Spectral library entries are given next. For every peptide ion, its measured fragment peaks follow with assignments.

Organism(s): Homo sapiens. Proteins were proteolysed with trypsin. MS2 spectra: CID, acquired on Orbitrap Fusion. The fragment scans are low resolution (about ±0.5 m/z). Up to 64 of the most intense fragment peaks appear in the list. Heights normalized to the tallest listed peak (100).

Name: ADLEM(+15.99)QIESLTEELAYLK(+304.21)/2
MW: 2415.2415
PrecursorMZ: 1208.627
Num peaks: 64
451.40 77 y1
452.37 12 y1+i
564.54 81 y2
565.52 18 y2+i
727.62 100 y3
728.60 29 y3+i
798.65 74 y4
799.63 28 y4+i
817.56 17 b7
911.71 41 y5
912.72 19 y5+i
946.52 18 b8
947.53 8 b8+i
999.60 8
1033.57 8 b9
1040.78 46 y6
1041.84 30 y6+i
1042.75 17
1128.64 17 b10-H2O
1129.63 12
1146.65 21 b10
1147.69 15 b10+i
1169.78 37 y7
1170.80 21 y7+i
1191.05 8
1247.68 8 b11
1270.84 92 y8
1271.81 59 y8+i
1272.83 9
1358.67 9 b12-H2O
1359.67 8
1376.73 8 b12
1377.74 8 b12+i
1383.94 22 y9
1384.92 15 y9+i
1470.93 47 y10
1471.91 39 y10+i
1505.78 15 b13
1506.78 14 b13+i
1581.95 9 y11-H2O
1582.90 8
1599.98 45 y11
1600.90 51 b14-H2O
1601.85 20
1618.83 23 b14
1619.79 28 b14+i
1620.85 9
1671.84 14 b15-H2O
1672.81 19 b15-NH3
1689.86 31 b15
1690.84 44
1691.84 13
1713.02 10 y12
1714.01 11 y12+i
1834.89 10 b16-H2O
1835.85 17 b16-NH3
1852.91 35 b16
1853.87 49 b16+i
1854.87 17
1947.92 9
1948.90 16
1965.91 24 b17
1966.91 52
1967.91 17
P(correct): 99%